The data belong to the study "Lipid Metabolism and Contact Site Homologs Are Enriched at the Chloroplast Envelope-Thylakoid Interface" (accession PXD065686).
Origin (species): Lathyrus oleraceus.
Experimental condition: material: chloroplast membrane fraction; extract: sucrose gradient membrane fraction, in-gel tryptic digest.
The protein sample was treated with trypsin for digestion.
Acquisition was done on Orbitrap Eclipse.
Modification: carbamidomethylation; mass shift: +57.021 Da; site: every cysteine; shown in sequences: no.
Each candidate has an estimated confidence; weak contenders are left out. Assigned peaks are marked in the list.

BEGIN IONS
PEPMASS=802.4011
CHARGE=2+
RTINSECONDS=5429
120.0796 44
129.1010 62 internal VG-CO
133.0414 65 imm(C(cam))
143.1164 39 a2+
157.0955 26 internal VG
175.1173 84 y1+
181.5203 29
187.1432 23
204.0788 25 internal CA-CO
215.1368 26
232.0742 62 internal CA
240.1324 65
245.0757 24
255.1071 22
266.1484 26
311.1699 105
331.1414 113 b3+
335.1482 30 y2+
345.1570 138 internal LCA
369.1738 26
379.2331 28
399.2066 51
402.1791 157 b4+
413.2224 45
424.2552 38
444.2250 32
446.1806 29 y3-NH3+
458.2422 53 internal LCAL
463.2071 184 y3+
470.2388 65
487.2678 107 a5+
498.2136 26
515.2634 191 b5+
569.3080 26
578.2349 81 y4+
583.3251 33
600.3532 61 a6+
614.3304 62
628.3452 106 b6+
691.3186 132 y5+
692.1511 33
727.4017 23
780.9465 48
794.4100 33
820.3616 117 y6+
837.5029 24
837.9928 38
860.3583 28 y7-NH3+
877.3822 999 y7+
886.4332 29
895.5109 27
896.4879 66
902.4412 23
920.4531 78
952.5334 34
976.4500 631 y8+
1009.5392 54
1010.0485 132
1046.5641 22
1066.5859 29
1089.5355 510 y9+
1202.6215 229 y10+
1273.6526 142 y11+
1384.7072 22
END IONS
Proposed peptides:
1. GLCALLVGELDQCR - 0.99
Error: +1.2 ppm
Matched intensity: 74%
Bonds covered: 11 of 13
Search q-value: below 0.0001
Protein: ARC6 IMS domain-containing protein (KIW84_060142, A0A9D4W021)
Observed mass: 1602.788 Da